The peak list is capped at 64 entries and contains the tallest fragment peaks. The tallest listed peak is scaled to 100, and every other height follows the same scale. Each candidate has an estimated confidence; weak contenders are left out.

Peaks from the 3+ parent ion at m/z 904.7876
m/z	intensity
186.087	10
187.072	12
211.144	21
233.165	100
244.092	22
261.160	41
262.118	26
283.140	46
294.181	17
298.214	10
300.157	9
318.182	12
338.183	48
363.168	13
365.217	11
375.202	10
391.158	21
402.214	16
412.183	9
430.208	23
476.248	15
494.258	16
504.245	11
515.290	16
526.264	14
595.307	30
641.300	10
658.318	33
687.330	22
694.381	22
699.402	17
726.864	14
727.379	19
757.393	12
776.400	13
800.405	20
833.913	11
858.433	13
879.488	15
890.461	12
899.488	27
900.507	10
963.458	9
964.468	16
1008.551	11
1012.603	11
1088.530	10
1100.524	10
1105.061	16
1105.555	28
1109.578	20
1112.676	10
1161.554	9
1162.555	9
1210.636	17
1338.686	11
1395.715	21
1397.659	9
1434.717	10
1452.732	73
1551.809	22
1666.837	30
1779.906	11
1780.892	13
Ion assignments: y2 294.18 | y3 365.22 | y4 494.26 | y5 595.31 | y6 694.38 | y7 879.49 | y8 1008.55 | y9 1109.58 | y10 1210.64 | y12 1338.69 | y13 1395.72 | y14 1452.73 | y14++ 726.86 | y15 1551.81 | y15++ 776.40 | y16 1666.84 | y16++ 833.91 | y17 1779.91 | y17++ 890.46 | y21++ 1105.06 | b2 261.16 | b3 318.18 | b4 375.20 | b5 504.25 | b11 1161.55 | y4-H2O 476.25 | y14-H2O 1434.72 | a2 233.17 | int(AN) 186.09 | int(GE) 187.07 | int(GGE) 244.09 | int(NF) 262.12 | int(PAN) 283.14 | int(FGGE) 391.16 | int(EPAN) 412.18 | int(PANF) 430.21 | int(PANFLD) 658.32 | y21++ isotope 1105.56 | b11 isotope 1162.56
Top candidate: LFGGEPANFLDVGGGATTEK(cam)VTEAFK 90%
Modifications: carbamidomethylation on K20 | Elemental formula: C122H186N30O40 | Bonds covered: 19 of 25 | Source protein: Succinate--CoA ligase [ADP-forming] subunit beta (sucC, Q1LR71) | Location: 278-303 | Protein's organism: Cupriavidus metallidurans | Measured neutral mass: 2711.341 Da | Order taken from the database: L1-F2, P6-F9, G15-A16, F25-K26

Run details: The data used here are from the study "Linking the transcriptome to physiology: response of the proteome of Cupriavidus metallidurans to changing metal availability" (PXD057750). The biological material was derived from Cupriavidus metallidurans CH34. Conditions of this sample: medium: Tris-buffered mineral salt medium with sodium gluconate. Proteolysis: trypsin. Precursors were fragmented using HCD; instrument: Orbitrap Exploris 480.